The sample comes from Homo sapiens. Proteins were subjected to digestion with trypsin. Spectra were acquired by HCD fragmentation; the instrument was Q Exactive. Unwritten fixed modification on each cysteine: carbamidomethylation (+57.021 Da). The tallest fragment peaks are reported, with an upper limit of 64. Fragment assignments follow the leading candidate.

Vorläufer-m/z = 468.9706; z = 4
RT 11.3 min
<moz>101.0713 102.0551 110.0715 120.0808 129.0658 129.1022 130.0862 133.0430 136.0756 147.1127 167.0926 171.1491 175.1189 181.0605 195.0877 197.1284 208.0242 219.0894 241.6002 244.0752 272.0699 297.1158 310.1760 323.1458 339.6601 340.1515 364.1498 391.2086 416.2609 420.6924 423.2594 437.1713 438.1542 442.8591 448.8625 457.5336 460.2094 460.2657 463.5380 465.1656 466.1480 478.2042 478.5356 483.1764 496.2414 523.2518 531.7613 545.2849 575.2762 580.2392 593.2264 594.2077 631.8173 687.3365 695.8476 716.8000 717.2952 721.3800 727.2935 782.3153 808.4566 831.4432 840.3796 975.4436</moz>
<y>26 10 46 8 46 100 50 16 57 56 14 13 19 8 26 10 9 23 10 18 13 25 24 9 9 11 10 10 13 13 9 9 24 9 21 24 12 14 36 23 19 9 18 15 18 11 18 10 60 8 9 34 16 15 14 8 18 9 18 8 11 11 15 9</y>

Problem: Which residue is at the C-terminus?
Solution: It is lysine (K).

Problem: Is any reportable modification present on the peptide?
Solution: No modifications to list.

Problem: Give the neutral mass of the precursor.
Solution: Computed: 1871.853 Da. Method: (m/z − 1.00728) × 4.

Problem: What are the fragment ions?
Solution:
- 129.1022: y1-H2O
- 575.2762: y9^2
- 136.0756: immonium Y
- 147.1127: y1
- 130.0862: y1-NH3
- 110.0715: immonium H
- 594.2077: b5-NH3
- 101.0713: a1
- 195.0877: internal-GH
- 297.1158: b5-H2O^2
- 310.1760: y2
- 465.1656: b4-H2O
- 466.1480: b4-NH3
- 531.7613: y8^2
- 717.2952: b12-NH3^2
- 496.2414: y7^2
- 133.0430: immonium C(cam)
- 631.8173: y10^2
- 483.1764: b4
- 687.3365: y11-NH3^2
- 167.0926: internal-GH-CO
- 695.8476: y11^2
- 272.0699: b2-NH3
- 523.2518: y8-NH3^2
- 831.4432: y6
- 323.1458: internal-GHQ
- 593.2264: b5-H2O
- 423.2594: y3
- 716.8000: b12-H2O^2

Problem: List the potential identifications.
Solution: QCGHQISACHRDIYK
Conf.: 99%